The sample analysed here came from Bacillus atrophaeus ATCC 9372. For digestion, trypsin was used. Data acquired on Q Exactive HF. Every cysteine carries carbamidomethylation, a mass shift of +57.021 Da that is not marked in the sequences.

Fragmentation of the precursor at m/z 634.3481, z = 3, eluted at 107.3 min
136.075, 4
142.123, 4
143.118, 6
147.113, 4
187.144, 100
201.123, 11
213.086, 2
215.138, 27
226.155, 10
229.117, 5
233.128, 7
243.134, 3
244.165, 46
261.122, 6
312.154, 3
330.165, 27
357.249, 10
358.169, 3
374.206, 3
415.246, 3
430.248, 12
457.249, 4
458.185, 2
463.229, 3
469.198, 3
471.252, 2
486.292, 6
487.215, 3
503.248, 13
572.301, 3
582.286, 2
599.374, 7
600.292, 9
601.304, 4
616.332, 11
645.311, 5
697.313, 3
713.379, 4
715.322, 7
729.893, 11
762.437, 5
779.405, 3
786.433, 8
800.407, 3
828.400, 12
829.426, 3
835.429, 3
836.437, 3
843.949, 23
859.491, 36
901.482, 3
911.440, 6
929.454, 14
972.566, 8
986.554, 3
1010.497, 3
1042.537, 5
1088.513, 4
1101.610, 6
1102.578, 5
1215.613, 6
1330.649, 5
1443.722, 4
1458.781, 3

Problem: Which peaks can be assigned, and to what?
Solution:
- y1, 147.113
- y2, 244.165
- y3, 357.249
- y4, 486.292
- y5, 599.374
- y6, 762.437
- y7, 859.491
- y7++, 430.248
- y8, 972.566
- y9, 1101.610
- y13, 1458.781
- y13++, 729.893
- y14++, 786.433
- y15++, 843.949
- b2, 215.138
- b3, 330.165
- b8, 800.407
- b9, 929.454
- b10, 1042.537
- b15++, 829.426
- y2-H2O, 226.155
- y15-NH3++, 835.429
- b3-H2O, 312.154
- b9-H2O, 911.440
- a2, 187.144
- int(LD-CO), 201.123
- int(LD), 229.117
- int(PY-CO), 233.128
- int(EL), 243.134
- int(PY), 261.122
- int(GGDK), 358.169
- int(LPY), 374.206
- int(ELPY), 503.248
- int(PYLEL), 616.332
- int(PYLELP), 713.379
- Y immonium, 136.075

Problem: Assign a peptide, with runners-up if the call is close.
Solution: TLDIGGDKELPYLELPK
Est. probability: 99%

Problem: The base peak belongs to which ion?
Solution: Identity of m/z 187.144: a2 - the first 2 residues (TL), charge 1+, minus CO.

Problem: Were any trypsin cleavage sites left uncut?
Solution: Total missed: 1 (after K8).

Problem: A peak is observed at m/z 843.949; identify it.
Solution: Ion: y15++. m/z: 843.949. Corresponds to the last 15 residues (DIGGDKELPYLELPK), charge 2+.